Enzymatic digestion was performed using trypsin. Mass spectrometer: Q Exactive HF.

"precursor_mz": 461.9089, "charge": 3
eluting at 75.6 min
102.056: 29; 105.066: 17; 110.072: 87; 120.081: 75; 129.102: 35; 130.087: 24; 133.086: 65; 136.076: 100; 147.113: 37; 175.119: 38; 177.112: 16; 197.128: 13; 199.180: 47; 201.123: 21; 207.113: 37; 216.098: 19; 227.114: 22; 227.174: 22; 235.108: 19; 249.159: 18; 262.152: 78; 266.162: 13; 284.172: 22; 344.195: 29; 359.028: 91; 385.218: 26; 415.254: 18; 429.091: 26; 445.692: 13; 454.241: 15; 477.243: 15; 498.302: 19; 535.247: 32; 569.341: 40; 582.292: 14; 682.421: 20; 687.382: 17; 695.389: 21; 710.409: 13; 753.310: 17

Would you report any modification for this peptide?
No, none to report.

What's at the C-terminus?
K (lysine).

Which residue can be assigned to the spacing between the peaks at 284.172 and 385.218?
Observed 101.046, residue mass 101.048, matched to threonine (T).

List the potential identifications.
* SQEDLEIALTHK - 99%

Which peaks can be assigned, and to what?
mz,ion
102.056,immonium E
110.072,immonium H
129.102,y1-18
130.087,y1-17
147.113,y1
216.098,b2
266.162,y2-18
284.172,y2
385.218,y3
498.302,y4
569.341,y5
682.421,y6

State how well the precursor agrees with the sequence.
Calculated m/z: 461.9087; error: +0.5 ppm.